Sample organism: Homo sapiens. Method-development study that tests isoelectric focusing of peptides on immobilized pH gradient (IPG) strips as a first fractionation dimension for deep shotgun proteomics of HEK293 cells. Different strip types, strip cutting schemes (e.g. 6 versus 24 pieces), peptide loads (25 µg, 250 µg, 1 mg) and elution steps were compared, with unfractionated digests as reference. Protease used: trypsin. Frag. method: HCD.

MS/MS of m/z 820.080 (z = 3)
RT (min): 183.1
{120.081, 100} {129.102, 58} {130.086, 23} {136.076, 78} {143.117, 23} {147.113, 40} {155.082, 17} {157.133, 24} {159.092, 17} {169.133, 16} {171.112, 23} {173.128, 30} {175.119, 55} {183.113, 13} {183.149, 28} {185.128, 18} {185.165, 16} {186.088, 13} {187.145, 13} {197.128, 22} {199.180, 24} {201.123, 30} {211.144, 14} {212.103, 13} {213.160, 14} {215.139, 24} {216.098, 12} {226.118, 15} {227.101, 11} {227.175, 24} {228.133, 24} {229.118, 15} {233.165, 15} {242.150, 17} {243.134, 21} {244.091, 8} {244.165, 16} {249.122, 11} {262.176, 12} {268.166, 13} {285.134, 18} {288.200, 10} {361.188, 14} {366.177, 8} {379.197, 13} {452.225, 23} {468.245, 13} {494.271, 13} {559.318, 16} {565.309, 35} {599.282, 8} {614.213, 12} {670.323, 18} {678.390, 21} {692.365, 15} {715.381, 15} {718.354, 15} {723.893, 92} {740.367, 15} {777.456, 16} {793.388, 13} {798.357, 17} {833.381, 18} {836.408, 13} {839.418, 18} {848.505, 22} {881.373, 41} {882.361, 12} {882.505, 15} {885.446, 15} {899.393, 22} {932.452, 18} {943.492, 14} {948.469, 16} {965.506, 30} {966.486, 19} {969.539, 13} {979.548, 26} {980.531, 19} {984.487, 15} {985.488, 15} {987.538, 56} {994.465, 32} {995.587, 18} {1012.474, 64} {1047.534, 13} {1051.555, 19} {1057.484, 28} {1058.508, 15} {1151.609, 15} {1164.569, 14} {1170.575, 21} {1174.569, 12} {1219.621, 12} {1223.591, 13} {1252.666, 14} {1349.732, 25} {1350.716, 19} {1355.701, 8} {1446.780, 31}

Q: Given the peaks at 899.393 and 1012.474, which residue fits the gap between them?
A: Observed difference: 113.081. Matching residue: leucine or isoleucine (L/I). Residue mass: 113.084.

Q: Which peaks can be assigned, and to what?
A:
mz,ion
175.119,y1
452.225,y3
565.309,y4
678.390,y5
777.456,y6
848.505,y7
979.548,y8
1151.609,y10
1252.666,y11
1349.732,y12
1446.780,y13
723.893,y13++
980.531,y18++
614.213,b5
798.357,b7
899.393,b8
1012.474,b9
740.367,b14++
715.381,y13-NH3++
881.373,b8-H2O
994.465,b9-H2O
984.487,a9
468.245,int. PPTTA
599.282,int. PPTTAM
136.076,Y immonium
985.488,a9 isotope

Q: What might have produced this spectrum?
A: HVDM[Oxidation]DLATLPPTTAMAVLLYNR (confidence 99%)